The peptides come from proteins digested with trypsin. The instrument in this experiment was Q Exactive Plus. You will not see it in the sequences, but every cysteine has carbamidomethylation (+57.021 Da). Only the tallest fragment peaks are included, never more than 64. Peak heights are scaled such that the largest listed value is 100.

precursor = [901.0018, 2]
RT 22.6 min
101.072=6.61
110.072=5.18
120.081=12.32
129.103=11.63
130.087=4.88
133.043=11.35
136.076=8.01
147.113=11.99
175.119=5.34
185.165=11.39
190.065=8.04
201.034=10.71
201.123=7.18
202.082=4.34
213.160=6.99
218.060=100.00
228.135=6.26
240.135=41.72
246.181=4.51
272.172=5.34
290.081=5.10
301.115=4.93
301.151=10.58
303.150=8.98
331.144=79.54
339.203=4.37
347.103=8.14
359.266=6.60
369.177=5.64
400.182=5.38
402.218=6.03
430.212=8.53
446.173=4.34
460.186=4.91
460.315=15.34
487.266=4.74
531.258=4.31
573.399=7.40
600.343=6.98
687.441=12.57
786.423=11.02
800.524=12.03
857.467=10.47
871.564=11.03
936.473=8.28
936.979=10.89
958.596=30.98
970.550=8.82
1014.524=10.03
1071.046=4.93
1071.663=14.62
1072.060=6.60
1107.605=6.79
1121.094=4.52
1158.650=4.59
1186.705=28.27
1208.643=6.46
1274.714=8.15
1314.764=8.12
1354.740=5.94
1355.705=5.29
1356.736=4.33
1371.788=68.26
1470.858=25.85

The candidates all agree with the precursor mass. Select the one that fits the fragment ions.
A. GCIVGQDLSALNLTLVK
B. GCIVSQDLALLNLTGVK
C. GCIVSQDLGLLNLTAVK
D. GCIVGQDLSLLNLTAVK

Answer: A

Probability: 99%
Peaks accounted for:
m/z 101.07: imm. Q
m/z 129.10: y1-H2O
m/z 130.09: y1-NH3
m/z 133.04: imm. C(cam)
m/z 147.11: y1
m/z 185.17: int(IV-CO)
m/z 190.07: a2
m/z 201.12: int(LS)
m/z 213.16: int(IV)
m/z 218.06: b2
m/z 228.14: int(LN)
m/z 246.18: y2
m/z 301.12: int(GQD)
m/z 303.15: a3
m/z 331.14: b3
m/z 359.27: y3
m/z 400.18: int(VGQD)
m/z 402.22: a4
m/z 430.21: b4
m/z 460.32: y4
m/z 573.40: y5
m/z 687.44: y6
m/z 800.52: y7
m/z 871.56: y8
m/z 958.60: y9
m/z 1186.71: y11
m/z 1314.76: y12
m/z 1371.79: y13
m/z 1470.86: y14